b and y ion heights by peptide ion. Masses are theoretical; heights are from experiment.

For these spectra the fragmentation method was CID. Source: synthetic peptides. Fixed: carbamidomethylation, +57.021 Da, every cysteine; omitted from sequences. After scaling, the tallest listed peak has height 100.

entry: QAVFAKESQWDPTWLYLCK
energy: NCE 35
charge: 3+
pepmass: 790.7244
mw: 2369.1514
peaks:
  292.149: 1  # y4²⁺
  299.171: 6  # b3
  307.143: 6  # y2
  323.190: 2  # b6²⁺
  420.228: 10  # y3
  431.227: 4  # b8²⁺
  441.731: 3  # y6²⁺
  446.240: 3  # b4
  492.255: 2  # y7²⁺
  495.256: 3  # b9²⁺
  517.277: 7  # b5
  540.781: 73  # y8²⁺
  583.291: 34  # y4
  588.296: 5  # b10²⁺
  598.294: 12  # y9²⁺
  645.809: 20  # b11²⁺
  691.334: 22  # y10²⁺
  696.375: 31  # y5
  744.859: 14  # b13²⁺
  755.363: 38  # y11²⁺
  774.414: 37  # b7
  798.879: 1  # y12²⁺
  837.899: 7  # b14²⁺
  861.446: 4  # b8
  863.401: 3  # y13²⁺
  882.454: 23  # y6
  894.441: 13  # b15²⁺
  927.448: 14  # y14²⁺
  962.967: 24  # y15²⁺
  975.973: 8  # b16²⁺
  983.502: 9  # y7
  1032.515: 6  # b17²⁺
  1080.555: 100  # y8
  1086.035: 27  # y17²⁺
  1112.530: 13  # b18²⁺
  1175.584: 3  # b10
  1195.582: 20  # y9
  1290.611: 11  # b11
  1381.661: 8  # y10
  1488.712: 1  # b13
  1596.752: 1  # y12
  1950.938: 1  # b16

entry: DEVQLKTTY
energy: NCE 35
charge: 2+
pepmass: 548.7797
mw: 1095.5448
peaks:
  182.081: 44  # y1
  245.077: 69  # b2
  283.129: 35  # y2
  313.181: 1  # y5²⁺
  344.145: 42  # b3
  357.195: 2  # b6²⁺
  377.211: 3  # y6²⁺
  384.177: 19  # y3
  426.745: 48  # y7²⁺
  458.243: 42  # b8²⁺
  472.204: 22  # b4
  512.271: 83  # y4
  585.288: 63  # b5
  625.356: 63  # y5
  713.383: 18  # b6
  753.414: 86  # y6
  814.430: 43  # b7
  852.483: 38  # y7
  915.478: 100  # b8
  981.525: 1  # y8

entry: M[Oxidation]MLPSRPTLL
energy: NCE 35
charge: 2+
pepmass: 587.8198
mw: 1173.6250
peaks:
  245.186: 3  # y2
  279.083: 37  # b2
  300.197: 1  # y5²⁺
  346.234: 1  # y3
  366.680: 1  # b6²⁺
  392.167: 43  # b3
  392.240: 43  # y7²⁺
  415.207: 1  # b7²⁺
  443.286: 12  # y4
  448.782: 4  # y8²⁺
  465.730: 10  # b8²⁺
  489.220: 1  # b4
  514.302: 5  # y9²⁺
  522.272: 72  # b9²⁺
  576.252: 1  # b5
  599.388: 3  # y5
  686.420: 3  # y6
  732.353: 16  # b6
  783.472: 100  # y7
  829.406: 1  # b7
  896.556: 43  # y8
  930.454: 6  # b8
  1027.597: 1  # y9
  1043.538: 4  # b9

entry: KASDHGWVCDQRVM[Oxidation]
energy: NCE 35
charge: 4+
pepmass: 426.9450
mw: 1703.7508
peaks:
  144.089: 1  # b3²⁺
  166.053: 11  # y1
  180.424: 1  # b5³⁺
  199.431: 1  # b6³⁺
  200.139: 1  # b2
  211.115: 1  # y3²⁺
  261.458: 1  # b7³⁺
  265.122: 20  # y2
  270.132: 1  # b5²⁺
  275.144: 3  # y4²⁺
  287.171: 1  # b3
  294.480: 1  # b8³⁺
  332.658: 4  # y5²⁺
  347.824: 12  # b9³⁺
  386.166: 7  # b10³⁺
  391.683: 7  # b7²⁺
  402.198: 4  # b4
  412.673: 3  # y6²⁺
  421.223: 9  # y3
  435.194: 1  # y10³⁺
  441.217: 25  # b8²⁺
  462.207: 1  # y7²⁺
  473.536: 1  # y11³⁺
  480.886: 100  # b12³⁺
  502.547: 11  # y12³⁺
  513.909: 87  # b13³⁺
  521.232: 12  # b9²⁺
  526.226: 3  # y13³⁺
  539.257: 2  # b5
  549.281: 12  # y4
  555.247: 1  # y8²⁺
  578.746: 20  # b10²⁺
  583.758: 1  # y9²⁺
  596.279: 1  # b6
  642.775: 1  # b11²⁺
  652.287: 1  # y10²⁺
  664.308: 10  # y5
  720.826: 1  # b12²⁺
  753.317: 1  # y12²⁺
  770.360: 1  # b13²⁺
  782.358: 1  # b7
  824.339: 1  # y6
  881.426: 1  # b8
  923.407: 1  # y7
  1156.484: 1  # b10

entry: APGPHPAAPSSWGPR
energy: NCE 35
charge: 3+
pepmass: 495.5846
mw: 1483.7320
peaks:
  169.097: 6  # b2
  175.119: 3  # y1
  226.119: 1  # b3
  258.140: 6  # y4²⁺
  272.172: 8  # y2
  279.145: 5  # b6²⁺
  301.656: 8  # y5²⁺
  314.664: 23  # b7²⁺
  323.171: 9  # b4
  329.193: 56  # y3
  345.172: 1  # y6²⁺
  350.182: 30  # b8²⁺
  393.698: 100  # y7²⁺
  398.709: 24  # b9²⁺
  429.217: 15  # y8²⁺
  442.225: 18  # b10²⁺
  460.230: 32  # b5
  464.735: 4  # y9²⁺
  485.741: 32  # b11²⁺
  513.262: 16  # y10²⁺
  515.273: 35  # y4
  557.283: 4  # b6
  578.780: 21  # b12²⁺
  581.791: 18  # y11²⁺
  602.305: 25  # y5
  607.291: 8  # b13²⁺
  628.320: 22  # b7
  630.318: 5  # y12²⁺
  655.817: 2  # b14²⁺
  658.828: 58  # y13²⁺
  689.337: 19  # y6
  699.357: 95  # b8
  707.355: 10  # y14²⁺
  786.389: 19  # y7
  796.410: 1  # b9
  857.426: 5  # y8
  883.442: 8  # b10
  928.464: 1  # y9
  970.474: 6  # b11
  1025.516: 1  # y10

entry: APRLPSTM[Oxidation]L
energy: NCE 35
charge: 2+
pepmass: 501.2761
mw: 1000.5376
peaks:
  169.097: 2  # b2
  268.171: 1  # b5²⁺
  279.137: 14  # y2
  311.687: 1  # b6²⁺
  325.198: 6  # b3
  362.211: 2  # b7²⁺
  380.185: 8  # y3
  417.231: 1  # y7²⁺
  435.729: 100  # b8²⁺
  438.282: 20  # b4
  465.758: 10  # y8²⁺
  467.217: 2  # y4
  535.335: 4  # b5
  564.270: 18  # y5
  622.367: 8  # b6
  677.354: 6  # y6
  723.415: 26  # b7
  833.455: 2  # y7
  870.450: 6  # b8
  930.508: 1  # y8

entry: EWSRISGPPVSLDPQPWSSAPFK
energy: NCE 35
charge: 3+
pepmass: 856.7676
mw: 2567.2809
peaks:
  275.155: 1  # y5²⁺
  280.135: 1  # b4²⁺
  294.181: 1  # y2
  316.129: 6  # b2
  318.671: 1  # y6²⁺
  380.193: 1  # b6²⁺
  391.234: 20  # y3
  403.161: 1  # b3
  408.704: 1  # b7²⁺
  457.230: 1  # b8²⁺
  460.237: 11  # y8²⁺
  462.271: 5  # y4
  505.756: 2  # b9²⁺
  549.303: 6  # y5
  555.291: 17  # b10²⁺
  559.262: 3  # b4
  572.793: 100  # y10²⁺
  598.807: 5  # b11²⁺
  630.306: 17  # y11²⁺
  636.335: 14  # y6
  655.349: 23  # b12²⁺
  672.346: 7  # b5
  686.848: 7  # y12²⁺
  712.862: 60  # b13²⁺
  730.364: 16  # y13²⁺
  759.378: 18  # b6
  761.388: 9  # b14²⁺
  779.899: 1  # y14²⁺
  816.400: 19  # b7
  822.414: 4  # y7
  825.418: 35  # b15²⁺
  828.425: 13  # y15²⁺
  876.951: 14  # y16²⁺
  905.462: 17  # y17²⁺
  913.453: 3  # b8
  919.467: 65  # y8
  948.978: 11  # y18²⁺
  966.984: 13  # b17²⁺
  1005.520: 3  # y19²⁺
  1010.500: 5  # b18²⁺
  1010.505: 5  # b9
  1047.526: 4  # y9
  1054.016: 4  # b19²⁺
  1083.571: 3  # y20²⁺
  1089.534: 43  # b20²⁺
  1109.574: 17  # b10
  1127.087: 6  # y21²⁺
  1138.061: 3  # b21²⁺
  1144.579: 99  # y10
  1196.606: 4  # b11
  1211.595: 7  # b22²⁺
  1259.605: 31  # y11
  1309.690: 6  # b12
  1372.690: 4  # y12
  1424.717: 42  # b13
  1459.722: 7  # y13
  1521.770: 1  # b14
  1649.828: 2  # b15
  1655.843: 1  # y15

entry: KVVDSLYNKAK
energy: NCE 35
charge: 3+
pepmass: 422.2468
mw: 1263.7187
peaks:
  147.113: 3  # y1
  164.123: 1  # b3²⁺
  173.626: 3  # y3²⁺
  218.150: 3  # y2
  221.637: 1  # b4²⁺
  228.171: 1  # b2
  265.153: 3  # b5²⁺
  312.179: 27  # y5²⁺
  327.239: 1  # b3
  346.245: 4  # y3
  368.721: 4  # y6²⁺
  403.226: 2  # b7²⁺
  412.237: 61  # y7²⁺
  442.266: 17  # b4
  460.248: 31  # b8²⁺
  460.288: 31  # y4
  469.751: 7  # y8²⁺
  519.285: 53  # y9²⁺
  524.295: 1  # b9²⁺
  529.298: 15  # b5
  559.814: 6  # b10²⁺
  568.819: 100  # y10²⁺
  623.351: 48  # y5
  642.382: 16  # b6
  736.435: 1  # y6
  805.445: 1  # b7
  823.467: 1  # y7
  919.488: 1  # b8
  938.494: 2  # y8
  1037.563: 1  # y9
  1047.583: 1  # b9

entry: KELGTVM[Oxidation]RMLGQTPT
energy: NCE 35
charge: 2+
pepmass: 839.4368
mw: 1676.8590
peaks:
  258.145: 1  # b2
  318.166: 3  # y3
  371.229: 2  # b3
  388.205: 1  # b7²⁺
  428.250: 2  # b4
  446.225: 1  # y4
  452.239: 1  # y8²⁺
  466.255: 2  # b8²⁺
  503.246: 1  # y5
  529.298: 2  # b5
  531.775: 1  # b9²⁺
  575.291: 1  # y10²⁺
  588.317: 3  # b10²⁺
  616.330: 4  # y6
  616.828: 4  # b11²⁺
  628.366: 4  # b6
  654.326: 1  # y12²⁺
  680.857: 24  # b12²⁺
  710.868: 6  # y13²⁺
  731.381: 64  # b13²⁺
  747.371: 8  # y7
  775.389: 100  # y14²⁺
  775.402: 100  # b7
  779.908: 45  # b14²⁺
  903.472: 3  # y8
  931.503: 2  # b8
  1050.507: 7  # y9
  1062.543: 4  # b9
  1149.575: 3  # y10
  1175.628: 13  # b10
  1232.649: 5  # b11
  1250.623: 2  # y11
  1307.645: 4  # y12
  1360.708: 8  # b12
  1420.729: 7  # y13
  1461.755: 5  # b13
  1549.771: 3  # y14
  1558.808: 1  # b14